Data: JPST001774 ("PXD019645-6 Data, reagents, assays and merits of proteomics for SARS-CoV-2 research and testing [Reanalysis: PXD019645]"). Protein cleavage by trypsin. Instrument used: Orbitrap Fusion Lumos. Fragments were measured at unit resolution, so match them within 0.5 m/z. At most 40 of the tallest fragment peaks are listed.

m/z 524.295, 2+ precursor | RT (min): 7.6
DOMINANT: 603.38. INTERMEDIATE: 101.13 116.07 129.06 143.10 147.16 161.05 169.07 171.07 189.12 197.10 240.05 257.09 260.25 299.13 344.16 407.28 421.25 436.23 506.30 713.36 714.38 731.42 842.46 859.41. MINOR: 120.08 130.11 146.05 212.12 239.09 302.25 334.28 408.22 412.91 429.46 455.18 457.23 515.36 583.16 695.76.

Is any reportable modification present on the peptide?
No modifications to list.

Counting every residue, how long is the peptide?
Its length is 9 residues.

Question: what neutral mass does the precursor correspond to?
From (m/z − 1.00728) × 2 we get 1046.575 Da.

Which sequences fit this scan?
STQQPVFLK
Chance of being right: 0.99
Alternative assignments: none

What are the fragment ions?
  120.08 imm(F)
  129.06 y1-H2O
  147.16 y1
  161.05 a2
  171.07 b2-H2O
  189.12 b2
  260.25 y2
  299.13 b3-H2O
  302.25 y5²⁺
  407.28 y3
  408.22 y3 13C
  506.30 y4
  515.36 parent-H2O²⁺
  603.38 y5
  714.38 y6-NH3
  731.42 y6
  842.46 y7-NH3
  859.41 y7

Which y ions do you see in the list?
y1, y2, y3, y4, y5, y6 and y7.

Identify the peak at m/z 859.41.
mz=859.41; ion=y7; description=the last 7 residues (QQPVFLK), charge 1+

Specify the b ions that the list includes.
b2.

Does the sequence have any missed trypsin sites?
No, none.